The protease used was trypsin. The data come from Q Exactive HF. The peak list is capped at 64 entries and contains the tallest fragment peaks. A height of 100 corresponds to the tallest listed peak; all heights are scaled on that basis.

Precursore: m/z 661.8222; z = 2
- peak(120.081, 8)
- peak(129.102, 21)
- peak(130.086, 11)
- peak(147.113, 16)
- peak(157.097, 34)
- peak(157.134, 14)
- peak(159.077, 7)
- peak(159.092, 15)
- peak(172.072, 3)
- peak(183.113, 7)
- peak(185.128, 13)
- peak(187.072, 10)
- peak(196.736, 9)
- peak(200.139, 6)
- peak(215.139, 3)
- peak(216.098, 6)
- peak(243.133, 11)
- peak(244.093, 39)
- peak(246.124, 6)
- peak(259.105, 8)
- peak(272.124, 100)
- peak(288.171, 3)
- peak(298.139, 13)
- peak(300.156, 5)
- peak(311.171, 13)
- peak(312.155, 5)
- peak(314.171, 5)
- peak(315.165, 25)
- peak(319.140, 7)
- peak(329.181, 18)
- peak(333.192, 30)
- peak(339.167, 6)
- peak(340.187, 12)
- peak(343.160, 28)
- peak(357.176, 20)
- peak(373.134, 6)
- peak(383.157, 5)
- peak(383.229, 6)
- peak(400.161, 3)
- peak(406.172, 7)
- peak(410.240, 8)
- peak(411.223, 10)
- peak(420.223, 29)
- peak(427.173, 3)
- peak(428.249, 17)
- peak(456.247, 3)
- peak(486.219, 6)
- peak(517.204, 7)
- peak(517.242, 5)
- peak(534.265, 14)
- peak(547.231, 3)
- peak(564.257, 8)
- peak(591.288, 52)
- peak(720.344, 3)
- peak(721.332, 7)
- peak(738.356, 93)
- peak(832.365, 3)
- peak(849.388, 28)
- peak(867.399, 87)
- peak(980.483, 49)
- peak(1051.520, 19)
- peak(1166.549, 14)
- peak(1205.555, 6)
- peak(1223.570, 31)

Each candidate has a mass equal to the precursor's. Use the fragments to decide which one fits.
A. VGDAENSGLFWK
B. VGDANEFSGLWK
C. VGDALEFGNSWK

Result: C, VGDALEFGNSWK.

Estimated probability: 99%
Ion assignments: 147.11 [y1], 333.19 [y2], 420.22 [y3], 534.27 [y4], 591.29 [y5], 738.36 [y6], 867.40 [y7], 980.48 [y8], 1051.52 [y9], 1166.55 [y10], 1223.57 [y11], 157.10 [b2], 272.12 [b3], 343.16 [b4], 456.25 [b5], 130.09 [y1-NH3], 517.24 [y4-NH3], 720.34 [y6-H2O], 721.33 [y6-NH3], 849.39 [y7-H2O], 1205.56 [y11-H2O], 129.10 [a2], 315.17 [a4], 428.25 [a5], 157.13 [internal AL-CO], 159.08 [internal DA-CO], 172.07 [internal GN], 185.13 [internal AL], 187.07 [internal DA], 215.14 [internal LE-CO], 243.13 [internal LE], 244.09 [internal GDA], 259.11 [internal GNS], 300.16 [internal DAL], 314.17 [internal ALE], 319.14 [internal FGN], 357.18 [internal GDAL], 406.17 [internal FGNS], 120.08 [Imm-F], 159.09 [Imm-W]